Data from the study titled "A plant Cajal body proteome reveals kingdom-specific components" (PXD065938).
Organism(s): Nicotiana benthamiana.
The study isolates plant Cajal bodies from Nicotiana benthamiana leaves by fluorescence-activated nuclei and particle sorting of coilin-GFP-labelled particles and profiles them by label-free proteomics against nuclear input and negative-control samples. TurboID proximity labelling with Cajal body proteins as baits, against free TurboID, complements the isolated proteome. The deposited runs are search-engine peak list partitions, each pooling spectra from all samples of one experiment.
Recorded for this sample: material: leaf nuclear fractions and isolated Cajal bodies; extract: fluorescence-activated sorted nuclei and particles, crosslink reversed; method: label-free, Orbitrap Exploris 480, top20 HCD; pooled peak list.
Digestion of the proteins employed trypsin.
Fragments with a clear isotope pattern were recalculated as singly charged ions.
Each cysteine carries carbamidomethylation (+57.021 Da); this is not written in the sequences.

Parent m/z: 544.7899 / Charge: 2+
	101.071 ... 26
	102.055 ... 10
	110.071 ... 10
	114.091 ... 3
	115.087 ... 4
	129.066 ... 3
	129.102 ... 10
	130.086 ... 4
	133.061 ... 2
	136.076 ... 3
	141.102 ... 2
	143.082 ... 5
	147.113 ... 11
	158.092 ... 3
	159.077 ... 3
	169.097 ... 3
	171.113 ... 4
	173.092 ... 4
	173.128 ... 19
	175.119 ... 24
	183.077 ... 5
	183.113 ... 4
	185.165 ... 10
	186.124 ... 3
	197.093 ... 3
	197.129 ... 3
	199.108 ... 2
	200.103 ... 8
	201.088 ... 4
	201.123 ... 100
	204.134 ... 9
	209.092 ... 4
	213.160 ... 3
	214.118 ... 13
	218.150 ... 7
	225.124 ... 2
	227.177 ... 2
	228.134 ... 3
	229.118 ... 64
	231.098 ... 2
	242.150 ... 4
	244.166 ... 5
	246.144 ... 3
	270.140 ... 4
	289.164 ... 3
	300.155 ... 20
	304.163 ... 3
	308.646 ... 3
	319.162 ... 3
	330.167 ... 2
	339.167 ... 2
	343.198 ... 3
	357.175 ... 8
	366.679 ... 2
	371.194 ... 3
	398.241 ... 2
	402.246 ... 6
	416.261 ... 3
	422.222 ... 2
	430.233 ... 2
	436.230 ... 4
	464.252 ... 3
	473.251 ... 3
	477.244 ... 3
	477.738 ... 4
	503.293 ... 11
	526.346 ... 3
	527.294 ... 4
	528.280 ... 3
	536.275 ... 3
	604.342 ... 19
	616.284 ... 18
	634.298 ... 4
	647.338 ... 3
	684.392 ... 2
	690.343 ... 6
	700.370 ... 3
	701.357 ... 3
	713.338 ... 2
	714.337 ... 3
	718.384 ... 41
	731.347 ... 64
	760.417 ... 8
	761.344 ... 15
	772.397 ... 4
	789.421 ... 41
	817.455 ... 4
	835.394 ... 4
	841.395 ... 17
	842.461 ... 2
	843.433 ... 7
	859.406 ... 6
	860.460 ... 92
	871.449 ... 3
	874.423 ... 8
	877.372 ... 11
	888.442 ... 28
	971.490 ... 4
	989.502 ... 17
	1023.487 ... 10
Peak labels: 175.119 y(1), 289.164 y(2), 402.246 y(3), 503.293 y(4), 604.342 y(5), 718.384 y(6), 789.421 y(7), 860.460 y(8), 989.502 y(9), 229.118 b(2), 300.155 b(3), 371.194 b(4), 158.092 y(1)-NH3, 700.370 y(6)-H2O, 701.357 y(6)-NH3, 772.397 y(7)-NH3, 843.433 y(8)-NH3, 422.222 y(8)-NH3^2, 971.490 y(9)-H2O, 201.123 a(2), 343.198 a(4), 536.275 parent-NH3^2, 115.087 internal AA-CO, 143.082 internal AA, 173.092 internal EA-CO, 183.077 internal EA-H2O, 201.088 internal EA, 228.134 internal LN, 430.233 internal NTTL, 102.055 E immonium
Likeliest peptide: VEAANTTLNR - near certain, 99%
Modified residues: none | Calculated mass: 1087.5622 Da | Error: +2.8 ppm | Cleavages seen: 9 of 9 | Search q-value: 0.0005 | Source protein: G patch domain-containing protein 1 (LOC104216308, A0A1U7VE39) | Location: 766-775